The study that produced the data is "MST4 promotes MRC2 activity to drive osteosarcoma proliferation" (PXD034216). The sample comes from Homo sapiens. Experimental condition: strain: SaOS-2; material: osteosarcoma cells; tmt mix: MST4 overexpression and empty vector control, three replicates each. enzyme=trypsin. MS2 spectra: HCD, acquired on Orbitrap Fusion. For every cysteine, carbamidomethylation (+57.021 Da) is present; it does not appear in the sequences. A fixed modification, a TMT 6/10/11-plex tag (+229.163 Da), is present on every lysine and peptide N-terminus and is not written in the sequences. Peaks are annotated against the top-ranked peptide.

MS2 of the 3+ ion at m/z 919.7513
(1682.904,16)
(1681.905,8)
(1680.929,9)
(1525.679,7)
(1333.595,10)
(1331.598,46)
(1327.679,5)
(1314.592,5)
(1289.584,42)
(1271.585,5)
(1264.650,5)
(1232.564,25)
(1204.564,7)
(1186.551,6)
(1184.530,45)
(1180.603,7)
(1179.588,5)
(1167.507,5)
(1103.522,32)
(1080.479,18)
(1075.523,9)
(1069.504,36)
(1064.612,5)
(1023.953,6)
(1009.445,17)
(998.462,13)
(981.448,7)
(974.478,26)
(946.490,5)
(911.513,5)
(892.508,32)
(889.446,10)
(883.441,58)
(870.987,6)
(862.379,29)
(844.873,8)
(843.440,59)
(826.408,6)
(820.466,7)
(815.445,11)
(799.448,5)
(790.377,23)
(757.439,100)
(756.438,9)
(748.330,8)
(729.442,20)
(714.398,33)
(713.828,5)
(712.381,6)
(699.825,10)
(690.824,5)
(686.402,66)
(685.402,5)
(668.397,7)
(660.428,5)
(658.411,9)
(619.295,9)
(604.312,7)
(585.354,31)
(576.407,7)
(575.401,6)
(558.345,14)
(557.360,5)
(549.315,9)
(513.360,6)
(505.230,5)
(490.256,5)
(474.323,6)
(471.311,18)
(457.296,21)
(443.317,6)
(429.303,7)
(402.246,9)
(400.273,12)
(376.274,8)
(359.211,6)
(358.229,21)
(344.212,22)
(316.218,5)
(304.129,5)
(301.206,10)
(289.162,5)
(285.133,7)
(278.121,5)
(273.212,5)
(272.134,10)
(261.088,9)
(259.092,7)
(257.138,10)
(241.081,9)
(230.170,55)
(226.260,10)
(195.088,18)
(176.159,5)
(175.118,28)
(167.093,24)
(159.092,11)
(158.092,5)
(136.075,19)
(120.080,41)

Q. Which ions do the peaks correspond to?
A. F immonium = 120.080; Y immonium = 136.075; y1-NH3 = 158.092; int. GH-CO = 167.093; y1 = 175.118; int. GH = 195.088; intact tag = 230.170; int. EE-H2O = 241.081; int. HF-CO = 257.138; int. EE = 259.092; int. EM = 261.088; y2-NH3 = 272.134; int. HF = 285.133; y2 = 289.162; a1 = 316.218; b1 = 344.212; y3 = 402.246; a2 = 429.303; b2 = 457.296; y4 = 549.315; a3 = 557.360; b3 = 585.354; a4 = 686.402; y5 = 712.381; b10++ = 713.828; b4 = 714.398; a5 = 815.445; b5 = 843.440; b12++ = 844.873; y7 = 883.441; a6 = 946.490; b6 = 974.478; y8-NH3 = 981.448; y8 = 998.462; y9 = 1069.504; a7 = 1075.523; b7 = 1103.522; y10-NH3 = 1167.507; y10 = 1184.530; a8 = 1204.564; b8 = 1232.564; b9-H2O = 1271.585; b9 = 1289.584; y11 = 1331.598; y13 = 1525.679

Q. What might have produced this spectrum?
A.
  NLQEEMEEGHFDADGNYFLNR: 99%

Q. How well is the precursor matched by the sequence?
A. Theory gives m/z 919.7519; the error is then -0.7 ppm.

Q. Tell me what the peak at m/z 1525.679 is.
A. m/z 1525.679 is identified as y13, representing the last 13 residues (GHFDADGNYFLNR), charge 1+.

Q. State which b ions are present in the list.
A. b1, b2, b3, b4, b5, b6, b7, b8, b9, b10 and b12.

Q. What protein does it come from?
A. CD2 antigen cytoplasmic tail-binding protein 2 (CD2BP2, O95400), residues 91 to 111.